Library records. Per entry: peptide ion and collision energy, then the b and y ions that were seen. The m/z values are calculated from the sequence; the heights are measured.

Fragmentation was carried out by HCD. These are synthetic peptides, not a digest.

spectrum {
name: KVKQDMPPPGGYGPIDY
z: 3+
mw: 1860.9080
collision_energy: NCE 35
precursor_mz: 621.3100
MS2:
182.08;9999 "y1"|297.11;4550 "y2"|414.23;325 "b7++"|462.75;368 "b8++"|568.30;1089 "b11++"|599.35;366 "b5"|649.83;438 "b12++"|678.34;3191 "b13++"|
730.39;941 "b6"|783.41;937 "b15++"|827.44;405 "b7"|840.92;300 "b16++"|924.50;341 "b8"|1078.57;313 "b10"|1298.66;340 "b12"|1355.68;359 "b13"
}

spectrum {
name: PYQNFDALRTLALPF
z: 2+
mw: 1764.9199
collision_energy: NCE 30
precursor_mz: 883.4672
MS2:
166.09;70 "y1"|261.12;1123 "b2"|263.14;9999 "y2"|376.22;706 "y3"|389.18;1147 "b3"|447.26;21 "y4"|503.22;399 "b4"|553.27;287 "b9++"|
603.80;821 "b10++"|650.29;226 "b5"|660.34;904 "b11++"|695.86;2355 "b12++"|752.40;579 "b13++"|765.32;249 "b6"|800.93;193 "b14++"|817.49;377 "y7"|
836.36;64 "b7"|930.58;208 "y8"|949.44;49 "b8"|1001.61;532 "y9"|1105.54;170 "b9"|1116.64;799 "y10"|1206.59;80 "b10"|1263.71;407 "y11"|
1319.67;251 "b11"|1377.75;792 "y12"|1390.71;1056 "b12"|1503.80;2658 "b13"|1505.81;431 "y13"|1668.87;116 "y14"
}

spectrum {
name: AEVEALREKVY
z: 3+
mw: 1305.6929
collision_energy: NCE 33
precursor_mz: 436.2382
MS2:
182.08;6742 "y1"|201.09;9999 "b2"|281.15;2859 "y2"|300.16;1472 "b3"|347.70;145 "y5++"|404.24;328 "y6++"|409.24;494 "y3"|439.76;2418 "y7++"|
504.28;3344 "y8++"|553.81;4655 "y9++"|618.34;640 "y10++"|694.39;1523 "y5"|807.47;2234 "y6"|878.51;7353 "y7"|1007.55;5473 "y8"
}

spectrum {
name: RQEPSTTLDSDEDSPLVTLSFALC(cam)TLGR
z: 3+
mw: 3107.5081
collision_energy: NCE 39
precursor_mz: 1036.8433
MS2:
175.12;6181 "y1"|232.14;3044 "y2"|285.17;1074 "b2"|345.22;2054 "y3"|414.21;5737 "b3"|446.27;2556 "y4"|598.29;1205 "b5"|606.30;3481 "y5"|
699.34;1603 "b6"|719.39;4152 "y6"|781.33;675 "b14++"|790.42;4802 "y7"|800.39;3291 "b7"|913.47;3603 "b8"|937.49;4660 "y8"|1024.52;9999 "y9"|
1028.50;6918 "b9"|1115.53;1244 "b10"|1137.61;3217 "y10"|1230.56;3266 "b11"|1238.66;7890 "y11"|1337.72;1919 "y12"|1359.60;1003 "b12"|1474.63;4318 "b13"|
1547.86;1334 "y14"|1561.66;2077 "b14"
}